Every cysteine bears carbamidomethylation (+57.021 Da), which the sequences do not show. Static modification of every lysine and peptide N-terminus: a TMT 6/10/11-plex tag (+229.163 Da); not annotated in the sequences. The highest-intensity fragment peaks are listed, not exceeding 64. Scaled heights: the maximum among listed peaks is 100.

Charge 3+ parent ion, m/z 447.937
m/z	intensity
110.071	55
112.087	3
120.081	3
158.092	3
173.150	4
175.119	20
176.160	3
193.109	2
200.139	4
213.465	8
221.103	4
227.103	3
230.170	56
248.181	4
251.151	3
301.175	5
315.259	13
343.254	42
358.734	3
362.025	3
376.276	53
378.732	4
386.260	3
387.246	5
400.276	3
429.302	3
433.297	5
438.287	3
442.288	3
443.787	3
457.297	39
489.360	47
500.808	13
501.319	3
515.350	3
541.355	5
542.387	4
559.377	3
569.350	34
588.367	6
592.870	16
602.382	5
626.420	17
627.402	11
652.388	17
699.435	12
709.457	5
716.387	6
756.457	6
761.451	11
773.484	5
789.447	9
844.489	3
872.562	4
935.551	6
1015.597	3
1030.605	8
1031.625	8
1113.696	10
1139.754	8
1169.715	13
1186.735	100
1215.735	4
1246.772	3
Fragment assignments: y1 at 376.276, y2 at 489.360, y3 at 626.420, b1 at 343.254, b3 at 569.350, b4 at 716.387, y4-CH4SO at 709.457, y6-CH4SO at 935.551, b4-CH4SO at 652.388, b5-CH4SO at 789.447, a1 at 315.259, a3 at 541.355, imm. H at 110.071, tag ion at 230.170
Match: IPEM(ox)HLK
Chance of being right: 98%
PTMs: oxidation on M4 | Formula: C55[13C]8H106N12[15N]2O15S | Calculated mass: 1340.7892 Da | Intensity explained: 47% | Bond coverage: 5 of 6 | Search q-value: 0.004 | From protein: Neuroblast differentiation-associated protein AHNAK (AHNAK, Q09666) | Location: 3735-3741 | Precursor neutral mass: 1340.789 Da | Residues whose order the peaks leave open: P2-E3

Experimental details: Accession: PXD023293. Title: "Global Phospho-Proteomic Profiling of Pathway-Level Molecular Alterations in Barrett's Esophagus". This one is from Homo sapiens. Conditions of this sample: material: esophageal biopsy; multiplexed: Barrett's esophagus, paired adjacent normal and non-Barrett's control biopsies. Proteins were subjected to digestion with trypsin. The mass spectrometer was Q Exactive HF-X. Fragment m/z values are singly charged equivalents where a charge could be assigned, and as recorded otherwise.